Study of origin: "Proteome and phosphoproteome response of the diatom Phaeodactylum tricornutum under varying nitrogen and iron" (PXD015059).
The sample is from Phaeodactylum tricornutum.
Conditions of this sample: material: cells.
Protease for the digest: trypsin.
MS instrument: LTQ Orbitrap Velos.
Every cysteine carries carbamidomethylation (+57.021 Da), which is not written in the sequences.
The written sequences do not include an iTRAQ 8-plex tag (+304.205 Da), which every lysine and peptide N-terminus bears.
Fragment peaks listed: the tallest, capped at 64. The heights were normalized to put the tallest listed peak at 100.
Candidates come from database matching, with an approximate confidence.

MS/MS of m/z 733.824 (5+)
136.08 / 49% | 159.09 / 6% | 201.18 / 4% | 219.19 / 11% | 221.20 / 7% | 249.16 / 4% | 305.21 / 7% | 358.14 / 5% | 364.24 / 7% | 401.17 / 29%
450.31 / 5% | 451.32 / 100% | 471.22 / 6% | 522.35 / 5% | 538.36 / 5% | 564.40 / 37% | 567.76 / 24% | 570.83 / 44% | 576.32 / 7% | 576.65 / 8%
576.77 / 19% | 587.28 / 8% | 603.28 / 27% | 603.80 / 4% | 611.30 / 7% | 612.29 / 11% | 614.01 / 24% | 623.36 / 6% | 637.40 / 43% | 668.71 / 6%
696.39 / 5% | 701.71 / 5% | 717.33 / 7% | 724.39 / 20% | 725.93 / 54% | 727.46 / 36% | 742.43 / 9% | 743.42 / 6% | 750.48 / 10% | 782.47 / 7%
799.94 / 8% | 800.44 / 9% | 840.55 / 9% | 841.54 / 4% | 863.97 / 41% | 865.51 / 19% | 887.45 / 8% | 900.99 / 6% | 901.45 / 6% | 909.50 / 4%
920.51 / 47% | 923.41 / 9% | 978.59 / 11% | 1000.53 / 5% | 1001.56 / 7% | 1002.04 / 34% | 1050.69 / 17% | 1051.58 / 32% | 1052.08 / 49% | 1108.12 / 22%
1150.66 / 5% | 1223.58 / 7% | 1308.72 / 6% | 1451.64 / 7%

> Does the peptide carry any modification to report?
Yes, this peptide has oxidation on M1.

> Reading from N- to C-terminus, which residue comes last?
Lysine [K].

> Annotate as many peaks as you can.
451.32 → y1
564.40 → y2
727.46 → y3
364.24 → y3(2+)
840.55 → y4
1050.69 → y6
725.93 → y10(2+)
782.47 → y11(2+)
570.83 → b5(2+)
742.43 → b8(2+)
799.94 → b9(2+)
863.97 → b10(2+)
920.51 → b11(2+)
1002.04 → b12(2+)
1051.58 → b13(2+)
1108.12 → b14(2+)
401.17 → int PSTD
587.28 → int PFVDQ
611.30 → int PSTDPL
136.08 → imm. Y
800.44 → b9(2+)+i
1052.08 → b13(2+)+i

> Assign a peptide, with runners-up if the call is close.
M(+15.99)ANAKPFVDQIYVIPSTDPLLYIK
Assignment confidence: 99%

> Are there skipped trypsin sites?
No.

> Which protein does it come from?
SPX domain-containing protein (PTTT1_LOCUS46972, A0A8J9TLM3), residues 305 to 328.

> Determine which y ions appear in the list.
y1, y2, y3, y4, y6, y10 and y11.